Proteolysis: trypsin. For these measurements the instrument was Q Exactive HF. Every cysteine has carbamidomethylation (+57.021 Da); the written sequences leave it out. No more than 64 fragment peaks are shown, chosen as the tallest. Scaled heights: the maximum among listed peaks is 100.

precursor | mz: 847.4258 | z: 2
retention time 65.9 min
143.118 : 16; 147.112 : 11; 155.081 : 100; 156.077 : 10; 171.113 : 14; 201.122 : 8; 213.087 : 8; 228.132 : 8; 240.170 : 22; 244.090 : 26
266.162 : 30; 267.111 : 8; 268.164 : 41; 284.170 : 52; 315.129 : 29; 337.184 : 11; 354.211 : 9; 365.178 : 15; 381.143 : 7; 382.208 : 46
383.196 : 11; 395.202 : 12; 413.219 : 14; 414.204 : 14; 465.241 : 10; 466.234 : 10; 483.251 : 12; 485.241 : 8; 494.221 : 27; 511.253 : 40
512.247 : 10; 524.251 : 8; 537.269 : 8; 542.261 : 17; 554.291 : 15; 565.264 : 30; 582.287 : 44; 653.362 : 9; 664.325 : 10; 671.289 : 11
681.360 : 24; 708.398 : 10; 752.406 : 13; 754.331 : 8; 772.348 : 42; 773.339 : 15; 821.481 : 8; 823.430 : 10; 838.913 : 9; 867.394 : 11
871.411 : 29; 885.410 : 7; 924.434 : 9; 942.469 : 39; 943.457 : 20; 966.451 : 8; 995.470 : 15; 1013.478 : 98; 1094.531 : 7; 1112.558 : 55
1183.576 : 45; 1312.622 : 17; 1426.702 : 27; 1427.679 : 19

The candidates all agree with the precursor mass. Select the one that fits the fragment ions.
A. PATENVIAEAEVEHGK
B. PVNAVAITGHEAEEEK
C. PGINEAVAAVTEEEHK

Answer: C

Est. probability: 99%
Peak identities: GI-CO internal (143.12) | y(1) (147.11) | b(2) (155.08) | GI internal (171.11) | VT internal (201.12) | IN internal (228.13) | a(3) (240.17) | NE internal (244.09) | y(2)-H2O (266.16) | b(3) (268.16) | y(2) (284.17) | NEA internal (315.13) | a(4) (354.21) | b(4)-NH3 (365.18) | b(4) (382.21) | y(3)-H2O (395.20) | y(3) (413.22) | b(5)-NH3 (494.22) | b(5) (511.25) | y(4)-H2O (524.25) | y(4) (542.26) | a(6) (554.29) | b(6)-NH3 (565.26) | b(6) (582.29) | a(7) (653.36) | b(7)-NH3 (664.33) | y(5) (671.29) | b(7) (681.36) | b(8) (752.41) | y(6)-H2O (754.33) | y(6) (772.35) | b(9) (823.43) | parent-NH3++ (838.91) | y(7) (871.41) | y(8)-H2O (924.43) | y(8) (942.47) | y(9)-H2O (995.47) | y(9) (1013.48) | y(10)-H2O (1094.53) | y(10) (1112.56) | y(11) (1183.58) | y(12) (1312.62) | y(13) (1426.70)